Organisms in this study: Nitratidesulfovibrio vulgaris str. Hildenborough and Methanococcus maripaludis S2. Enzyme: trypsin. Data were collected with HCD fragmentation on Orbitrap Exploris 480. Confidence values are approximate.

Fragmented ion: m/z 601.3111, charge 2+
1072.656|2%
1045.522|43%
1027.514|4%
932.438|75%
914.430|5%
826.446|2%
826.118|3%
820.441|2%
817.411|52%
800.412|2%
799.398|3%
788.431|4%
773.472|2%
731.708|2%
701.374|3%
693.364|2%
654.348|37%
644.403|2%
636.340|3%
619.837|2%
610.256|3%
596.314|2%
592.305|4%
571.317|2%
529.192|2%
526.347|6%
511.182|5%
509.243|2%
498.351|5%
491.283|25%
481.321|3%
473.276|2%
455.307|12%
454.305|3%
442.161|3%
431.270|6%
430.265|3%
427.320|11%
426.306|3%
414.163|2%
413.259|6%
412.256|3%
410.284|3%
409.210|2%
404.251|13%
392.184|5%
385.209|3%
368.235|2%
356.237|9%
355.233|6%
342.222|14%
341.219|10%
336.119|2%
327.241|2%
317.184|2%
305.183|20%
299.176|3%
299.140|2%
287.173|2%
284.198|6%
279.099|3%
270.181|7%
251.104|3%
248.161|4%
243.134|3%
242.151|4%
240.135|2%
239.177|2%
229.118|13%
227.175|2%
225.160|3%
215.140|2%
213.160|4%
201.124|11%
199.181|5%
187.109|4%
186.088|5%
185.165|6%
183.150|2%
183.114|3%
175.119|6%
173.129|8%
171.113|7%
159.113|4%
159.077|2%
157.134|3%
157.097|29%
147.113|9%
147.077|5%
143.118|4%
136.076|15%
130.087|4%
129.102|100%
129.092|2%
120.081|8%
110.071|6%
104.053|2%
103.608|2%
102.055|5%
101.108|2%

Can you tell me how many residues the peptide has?
It contains 11 residues.

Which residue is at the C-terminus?
Lysine, written K.

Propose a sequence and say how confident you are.
GVLDYYSVGTK (high)

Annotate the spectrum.
147.113 y1; 248.161 y2; 305.183 y3; 404.251 y4; 491.283 y5; 654.348 y6; 817.411 y7; 409.210 y7++; 932.438 y8; 1045.522 y9; 157.097 b2; 270.181 b3; 385.209 b4; 130.087 y1-NH3; 287.173 y3-H2O; 473.276 y5-H2O; 636.340 y6-H2O; 799.398 y7-H2O; 914.430 y8-H2O; 1027.514 y9-H2O; 129.102 a2; 592.305 p-H2O++; 159.077 GT internal; 159.113 SV-CO internal; 185.165 VL-CO internal; 187.109 SV internal; 201.124 LD-CO internal; 213.160 VL internal; 229.118 LD internal; 251.104 YS internal; 279.099 DY internal; 392.184 LDY internal; 442.161 DYY internal; 529.192 DYYS internal; 101.108 K immonium; 136.076 Y immonium